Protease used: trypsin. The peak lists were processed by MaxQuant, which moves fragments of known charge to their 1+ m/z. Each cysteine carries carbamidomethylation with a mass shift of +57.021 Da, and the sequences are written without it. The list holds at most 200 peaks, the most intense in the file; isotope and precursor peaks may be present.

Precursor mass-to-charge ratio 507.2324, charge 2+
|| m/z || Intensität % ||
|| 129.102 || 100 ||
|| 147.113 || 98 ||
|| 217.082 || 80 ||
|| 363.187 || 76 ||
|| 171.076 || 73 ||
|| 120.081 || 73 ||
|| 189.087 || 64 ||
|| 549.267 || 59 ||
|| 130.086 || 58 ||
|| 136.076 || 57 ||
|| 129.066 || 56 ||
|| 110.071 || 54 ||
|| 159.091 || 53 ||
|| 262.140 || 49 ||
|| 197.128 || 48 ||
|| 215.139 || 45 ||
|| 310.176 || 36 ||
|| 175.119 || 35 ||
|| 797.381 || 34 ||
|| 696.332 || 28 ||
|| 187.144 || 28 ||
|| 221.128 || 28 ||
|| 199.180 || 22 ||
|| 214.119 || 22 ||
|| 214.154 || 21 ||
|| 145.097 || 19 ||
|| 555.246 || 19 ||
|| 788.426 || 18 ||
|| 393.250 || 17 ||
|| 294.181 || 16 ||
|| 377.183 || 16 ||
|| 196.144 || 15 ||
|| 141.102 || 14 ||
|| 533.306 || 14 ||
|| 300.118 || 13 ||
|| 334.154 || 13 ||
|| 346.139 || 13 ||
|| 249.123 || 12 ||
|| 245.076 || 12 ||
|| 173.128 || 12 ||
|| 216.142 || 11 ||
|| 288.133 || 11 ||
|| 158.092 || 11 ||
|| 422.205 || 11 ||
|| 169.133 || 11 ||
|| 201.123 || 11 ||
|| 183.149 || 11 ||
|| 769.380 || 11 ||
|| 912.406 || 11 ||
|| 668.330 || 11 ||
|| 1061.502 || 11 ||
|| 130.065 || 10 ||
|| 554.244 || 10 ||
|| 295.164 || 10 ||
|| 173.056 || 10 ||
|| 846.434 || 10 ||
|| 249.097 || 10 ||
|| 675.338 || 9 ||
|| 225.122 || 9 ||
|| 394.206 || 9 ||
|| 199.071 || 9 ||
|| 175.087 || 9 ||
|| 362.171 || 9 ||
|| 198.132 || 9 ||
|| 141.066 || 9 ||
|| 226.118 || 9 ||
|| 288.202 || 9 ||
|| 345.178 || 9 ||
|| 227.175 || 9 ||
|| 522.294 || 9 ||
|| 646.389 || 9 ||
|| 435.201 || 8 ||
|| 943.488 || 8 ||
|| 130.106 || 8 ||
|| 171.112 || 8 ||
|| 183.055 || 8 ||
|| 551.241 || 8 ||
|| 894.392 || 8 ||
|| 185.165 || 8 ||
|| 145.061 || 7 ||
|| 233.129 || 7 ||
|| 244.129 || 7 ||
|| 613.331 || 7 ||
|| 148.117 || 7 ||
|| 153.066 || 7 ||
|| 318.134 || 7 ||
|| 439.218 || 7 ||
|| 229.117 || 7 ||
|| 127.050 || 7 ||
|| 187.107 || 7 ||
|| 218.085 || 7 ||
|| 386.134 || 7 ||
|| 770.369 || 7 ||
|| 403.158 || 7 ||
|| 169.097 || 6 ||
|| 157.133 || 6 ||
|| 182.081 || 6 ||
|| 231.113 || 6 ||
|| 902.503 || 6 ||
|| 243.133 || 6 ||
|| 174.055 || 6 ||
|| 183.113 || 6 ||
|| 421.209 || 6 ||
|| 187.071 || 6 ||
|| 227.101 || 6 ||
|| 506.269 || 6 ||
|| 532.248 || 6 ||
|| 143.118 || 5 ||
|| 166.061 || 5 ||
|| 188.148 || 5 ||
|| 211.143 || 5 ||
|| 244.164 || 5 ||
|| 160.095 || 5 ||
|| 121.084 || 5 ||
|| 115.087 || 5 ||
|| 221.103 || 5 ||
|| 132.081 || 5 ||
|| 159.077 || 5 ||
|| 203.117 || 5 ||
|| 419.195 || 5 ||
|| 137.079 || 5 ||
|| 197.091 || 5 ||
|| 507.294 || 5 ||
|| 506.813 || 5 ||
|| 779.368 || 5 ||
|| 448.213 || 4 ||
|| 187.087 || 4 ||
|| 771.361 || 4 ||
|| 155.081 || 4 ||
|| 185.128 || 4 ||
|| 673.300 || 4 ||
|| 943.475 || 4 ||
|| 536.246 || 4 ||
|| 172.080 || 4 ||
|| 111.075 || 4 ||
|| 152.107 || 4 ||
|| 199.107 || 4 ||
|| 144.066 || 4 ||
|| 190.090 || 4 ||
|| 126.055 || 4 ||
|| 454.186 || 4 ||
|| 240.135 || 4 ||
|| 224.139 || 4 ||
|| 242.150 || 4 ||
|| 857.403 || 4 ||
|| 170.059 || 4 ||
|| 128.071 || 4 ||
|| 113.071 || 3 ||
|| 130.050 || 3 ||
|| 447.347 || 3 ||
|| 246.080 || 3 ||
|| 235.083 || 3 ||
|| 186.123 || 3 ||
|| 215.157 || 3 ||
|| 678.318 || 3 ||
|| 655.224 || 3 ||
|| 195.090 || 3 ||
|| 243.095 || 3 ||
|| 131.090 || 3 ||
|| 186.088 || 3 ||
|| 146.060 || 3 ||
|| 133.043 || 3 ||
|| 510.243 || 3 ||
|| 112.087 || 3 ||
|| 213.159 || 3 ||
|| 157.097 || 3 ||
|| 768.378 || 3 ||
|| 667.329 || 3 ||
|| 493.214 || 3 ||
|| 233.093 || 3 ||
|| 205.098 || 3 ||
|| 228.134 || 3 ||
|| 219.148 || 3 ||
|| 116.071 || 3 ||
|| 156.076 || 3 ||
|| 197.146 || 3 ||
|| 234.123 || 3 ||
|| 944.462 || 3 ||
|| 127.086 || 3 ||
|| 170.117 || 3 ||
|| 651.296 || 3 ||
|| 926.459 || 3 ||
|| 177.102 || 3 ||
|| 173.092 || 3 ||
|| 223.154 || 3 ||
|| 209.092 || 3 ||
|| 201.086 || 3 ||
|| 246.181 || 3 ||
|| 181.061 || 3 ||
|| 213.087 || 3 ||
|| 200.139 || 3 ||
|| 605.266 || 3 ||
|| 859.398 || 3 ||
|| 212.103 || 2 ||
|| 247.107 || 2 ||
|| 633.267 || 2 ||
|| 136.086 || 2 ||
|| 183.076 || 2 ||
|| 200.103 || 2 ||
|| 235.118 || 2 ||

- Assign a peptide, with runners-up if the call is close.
  TDTFWTDK
Conf.: high

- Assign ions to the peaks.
  129.102,y1-H2O
147.113,y1
217.082,b2
363.187,y3
120.081,F immonium
189.087,a2
549.267,y4
130.086,y1-NH3
159.091,W immonium
262.140,y2
797.381,y6
696.332,y5
300.118,b3-H2O
912.406,y7
199.071,b2-H2O
345.178,y3-H2O
435.201,internal TFW
894.392,y7-H2O
244.129,y2-H2O
148.117,y1+i
218.085,b2+i
403.158,internal WTD
160.095,W immonium+i
121.084,F immonium+i
779.368,y6-H2O
536.246,internal TFWT
190.090,a2+i
678.318,y5-H2O
131.090,y1-NH3+i
633.267,b5-H2O

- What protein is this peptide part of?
  Muscle-specific protein 300 kDa isoform X1 (LOC118265080, A0A9R0F4L3, Spodoptera frugiperda), residues 11486 to 11493; it is shared, with other genes numbering 1.

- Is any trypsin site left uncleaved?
  Missed cleavages: none.

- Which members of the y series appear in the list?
  y1, y2, y3, y4, y5, y6 and y7.